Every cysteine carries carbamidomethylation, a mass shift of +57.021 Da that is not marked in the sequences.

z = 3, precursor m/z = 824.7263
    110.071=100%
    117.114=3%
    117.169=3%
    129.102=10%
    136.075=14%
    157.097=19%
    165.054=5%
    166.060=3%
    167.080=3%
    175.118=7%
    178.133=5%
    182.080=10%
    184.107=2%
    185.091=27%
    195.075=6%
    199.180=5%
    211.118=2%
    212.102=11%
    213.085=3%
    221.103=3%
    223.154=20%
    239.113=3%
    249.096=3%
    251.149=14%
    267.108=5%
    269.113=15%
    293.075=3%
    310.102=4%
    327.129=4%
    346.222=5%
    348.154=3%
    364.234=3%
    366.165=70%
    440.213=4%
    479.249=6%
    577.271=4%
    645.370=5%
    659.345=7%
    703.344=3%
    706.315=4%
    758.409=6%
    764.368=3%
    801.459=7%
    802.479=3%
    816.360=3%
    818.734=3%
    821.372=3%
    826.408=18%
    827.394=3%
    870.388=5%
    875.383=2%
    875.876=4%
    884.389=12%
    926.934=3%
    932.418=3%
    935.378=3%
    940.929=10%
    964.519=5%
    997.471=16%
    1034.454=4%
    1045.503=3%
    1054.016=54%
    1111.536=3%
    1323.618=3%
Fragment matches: H immonium 110.07 | Y immonium 136.08 | internal PS-CO 157.10 | internal PS-H2O 167.08 | y1 182.08 | a2 184.11 | internal PS 185.09 | b2-NH3 195.08 | internal TH-CO 211.12 | b2 212.10 | internal PD 213.09 | internal TH-H2O 221.10 | internal LH-CO 223.15 | internal TH 239.11 | internal HE-H2O 249.10 | internal LH 251.15 | internal HE 267.11 | y2 269.11 | b3-NH3 310.10 | b3 327.13 | y3-H2O 348.15 | internal HII 364.23 | y3 366.17 | b4 440.21 | y4 479.25 | b5 577.27 | b6 706.32 | parent-H2O^3 818.73 | b15-H2O^2 875.38 | b15-NH3^2 875.88 | b15^2 884.39 | b16-NH3^2 932.42 | b8 935.38 | b16^2 940.93 | b17^2 997.47 | b9 1034.45 | b18-NH3^2 1045.50 | b18^2 1054.02
What it could be:
1. NPDLHEDNVTEQTHHIIIPSY, probability 99%
Monoisotopic mass: 2471.1717 Da | Explained intensity: 79% | Bonds covered: 13 of 20 | Protein: SWI/SNF complex subunit SMARCC2 (SMARCC2, Q8TAQ2) | Location: 409-429 | Observed mass: 2471.157 Da | Peptide ends: one end was not made by the enzyme | Residues whose order the peaks leave open: N1-P2, D7-N8, T10-H15

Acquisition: Sampled organism(s): Homo sapiens. Experimental condition: strain: Expi293F; material: purified recombinant PBAF complex bound to acetylated nucleosome; treatment: DSS cross-linking with ADP-BeF3. The proteins were cleaved with trypsin. Instrument used: Q Exactive. Fragmentation used: HCD.